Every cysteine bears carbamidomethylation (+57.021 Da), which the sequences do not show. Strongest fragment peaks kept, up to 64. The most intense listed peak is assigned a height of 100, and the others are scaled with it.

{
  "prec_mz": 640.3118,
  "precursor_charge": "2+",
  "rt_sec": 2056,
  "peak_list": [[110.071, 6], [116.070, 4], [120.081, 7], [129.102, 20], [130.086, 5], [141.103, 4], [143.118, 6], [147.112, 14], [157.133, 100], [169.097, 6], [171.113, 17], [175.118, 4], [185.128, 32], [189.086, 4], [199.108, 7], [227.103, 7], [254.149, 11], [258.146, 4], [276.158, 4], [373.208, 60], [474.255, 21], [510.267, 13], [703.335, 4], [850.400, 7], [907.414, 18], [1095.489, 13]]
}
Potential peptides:
  ALSTGFNDTPT(fo)K - very likely, 90%
Precursor mass error: -0.1 ppm; Backbone bonds with an ion: 8 of 11; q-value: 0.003; Protein: 3-oxoacyl-[acyl-carrier-protein] synthase 2 (HYPDE_30428, N0BCA4); Position in protein: 214-225
Fragment ions: 120.081 [Imm-F], 129.102 [y1-H2O], 130.086 [y1-NH3], 147.112 [y1], 157.133 [a2], 171.113 [int(TP-CO)], 185.128 [b2], 189.086 [int(ST)], 199.108 [int(TP)], 227.103 [int(PT(fo))], 254.149 [b3-H2O], 258.146 [y2-H2O], 276.158 [y2], 373.208 [b4], 474.255 [y4], 703.335 [y6], 850.400 [y7], 907.414 [b9], 1095.489 [y10]

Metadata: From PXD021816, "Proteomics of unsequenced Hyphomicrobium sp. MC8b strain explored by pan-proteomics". The specimen is from Hyphomicrobium sp. MC8b. Differential label-free shotgun proteomics of the unsequenced dichloromethane-degrading bacterium Hyphomicrobium sp. MC8b grown with dichloromethane or methanol as sole carbon source (five biological replicates each in the study), searched against a pan-proteome database of 13 Hyphomicrobium genomes. The aim was to identify proteins needed for dichloromethane degradation, notably the DcmA dehalogenase. Recorded for this sample: strain: MC8b; material: cells; medium: mineral minimal medium; time: exponential phase; genome: PRJEB40967. enzyme=trypsin. The instrument in this experiment was Q Exactive HF.